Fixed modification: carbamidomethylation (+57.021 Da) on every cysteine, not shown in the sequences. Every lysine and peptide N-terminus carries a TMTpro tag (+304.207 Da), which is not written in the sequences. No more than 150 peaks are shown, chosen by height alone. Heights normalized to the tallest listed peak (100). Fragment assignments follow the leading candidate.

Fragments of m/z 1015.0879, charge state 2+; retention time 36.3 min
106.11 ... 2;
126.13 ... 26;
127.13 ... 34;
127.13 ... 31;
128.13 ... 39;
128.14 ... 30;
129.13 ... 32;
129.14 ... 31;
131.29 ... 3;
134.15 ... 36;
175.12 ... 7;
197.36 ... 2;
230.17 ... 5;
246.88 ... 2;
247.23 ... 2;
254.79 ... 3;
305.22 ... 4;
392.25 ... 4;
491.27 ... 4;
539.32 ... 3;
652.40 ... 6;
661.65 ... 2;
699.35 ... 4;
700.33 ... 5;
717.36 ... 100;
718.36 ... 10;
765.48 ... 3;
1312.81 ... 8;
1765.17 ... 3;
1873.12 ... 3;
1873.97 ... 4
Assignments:
  175.12 y1 +R
  491.27 y4 +TSQ
  717.36 y6 +PE
  392.25 b1 +S
  539.32 b2 +F
  652.40 b3 +L
  765.48 b4 +L
  1312.81 b6 +KD
  699.35 y6-H2O
  700.33 y6-NH3
  305.22 intact tag
  126.13 reporter
  127.13 reporter
  127.13 reporter
  128.13 reporter
  128.14 reporter
  129.13 reporter
  129.14 reporter
  134.15 reporter
  718.36 y6 M+1
Putative peptide: SFLLKDPETSQR, 99%
Modifications: only the fixed ones; Formula: C78[13C]14H151N19[15N]4O27; Precursor error: +5.5 ppm; Cleavages seen: 7 of 11; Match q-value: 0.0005; Measured neutral mass: 2028.161 Da

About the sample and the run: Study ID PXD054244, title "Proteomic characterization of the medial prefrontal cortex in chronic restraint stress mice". Organism: Mus musculus. The sample: material: medial prefrontal cortex. Proteolysis: trypsin. The data come from Orbitrap Fusion Lumos.